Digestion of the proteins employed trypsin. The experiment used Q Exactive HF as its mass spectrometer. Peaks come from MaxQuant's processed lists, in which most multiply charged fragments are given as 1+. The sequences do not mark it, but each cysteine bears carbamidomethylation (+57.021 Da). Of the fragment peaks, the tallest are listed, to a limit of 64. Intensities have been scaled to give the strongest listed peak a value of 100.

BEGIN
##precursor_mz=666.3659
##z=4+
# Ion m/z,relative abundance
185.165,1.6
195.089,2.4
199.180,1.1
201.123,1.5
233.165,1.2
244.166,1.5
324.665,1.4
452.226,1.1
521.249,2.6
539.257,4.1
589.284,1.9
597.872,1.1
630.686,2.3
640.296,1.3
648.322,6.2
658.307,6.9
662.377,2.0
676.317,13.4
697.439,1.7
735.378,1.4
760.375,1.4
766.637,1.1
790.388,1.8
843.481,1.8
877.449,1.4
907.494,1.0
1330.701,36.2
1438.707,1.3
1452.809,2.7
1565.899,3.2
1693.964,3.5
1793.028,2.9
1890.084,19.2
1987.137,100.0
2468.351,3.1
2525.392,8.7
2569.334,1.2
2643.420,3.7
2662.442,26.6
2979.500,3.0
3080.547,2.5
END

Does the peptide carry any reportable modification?
No, nothing to report.

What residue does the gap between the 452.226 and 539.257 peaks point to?
The gap comes to 87.031. The residue that fits is serine (S), residue mass 87.032.

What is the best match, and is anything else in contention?
1. HGSVASHPPVQIEELVERPGGVLVR (0.99)

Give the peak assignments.
1987.137 -> y18, 2662.442 -> parent, 1890.084 -> y17, 676.317 -> b7, 2525.392 -> y24, 658.307 -> b7-18, 648.322 -> a7, 539.257 -> b6, 1693.964 -> y15, 1565.899 -> y14, 2468.351 -> y23, 1793.028 -> y16, 1452.809 -> y13, 521.249 -> b6-18, 195.089 -> b2, 697.439 -> y7, 452.226 -> b5, 597.872 -> y11^2+

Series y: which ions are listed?
y7, y11, y13, y14, y15, y16, y17, y18, y23 and y24.

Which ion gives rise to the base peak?
m/z 1987.137, ion y18, the last 18 residues (PPVQIEELVERPGGVLVR), charge 1+.

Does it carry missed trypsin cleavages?
Count: 0.